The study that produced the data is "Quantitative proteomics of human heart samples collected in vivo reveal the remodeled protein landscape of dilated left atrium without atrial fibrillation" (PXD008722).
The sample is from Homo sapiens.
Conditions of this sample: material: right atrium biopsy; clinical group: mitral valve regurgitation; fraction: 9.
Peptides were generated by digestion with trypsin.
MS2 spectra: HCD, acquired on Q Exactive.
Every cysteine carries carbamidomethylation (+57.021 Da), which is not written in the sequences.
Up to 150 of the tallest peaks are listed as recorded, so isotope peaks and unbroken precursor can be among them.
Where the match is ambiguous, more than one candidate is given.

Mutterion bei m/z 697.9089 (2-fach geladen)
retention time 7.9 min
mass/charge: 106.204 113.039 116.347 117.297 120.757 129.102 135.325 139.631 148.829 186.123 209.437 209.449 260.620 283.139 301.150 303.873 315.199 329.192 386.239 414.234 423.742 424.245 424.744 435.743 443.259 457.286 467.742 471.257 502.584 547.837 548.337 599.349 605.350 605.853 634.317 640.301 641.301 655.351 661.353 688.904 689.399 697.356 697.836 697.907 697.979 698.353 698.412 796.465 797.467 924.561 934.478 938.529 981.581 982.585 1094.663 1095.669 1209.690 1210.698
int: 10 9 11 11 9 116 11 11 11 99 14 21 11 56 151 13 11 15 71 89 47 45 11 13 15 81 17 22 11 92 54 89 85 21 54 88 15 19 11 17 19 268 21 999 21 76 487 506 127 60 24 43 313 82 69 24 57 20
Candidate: GKDIGKPIEKGPR, confident, 99%
PTMs: none; Precursor mass error: -0.6 ppm; Share of listed intensity explained: 79%; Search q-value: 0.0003; Residues whose order the peaks leave open: G1-K2, P7-E9, G11-R13
Annotated peaks: p 2+ 697.907, y7 796.465, p 2+ M+1 698.412, y9 981.581, b3 301.150, y7 M+1 797.467, b2 186.123, y10 2+ 547.837, b4 414.234, b6 599.349, y11 2+ 605.350, y9 M+1 982.585, y4 457.286, a4 386.239, y10 1094.663, y8 924.561, y11 1209.690, b3-H2O 283.139, y10 2+ M+1 548.337, b9 938.529, y10 M+1 1095.669, b5 471.257, y11 2+ M+1 605.853, y11 M+1 1210.698, p-NH3 2+ 689.399, p-H2O 2+ 688.904, y3 329.192, a5 443.259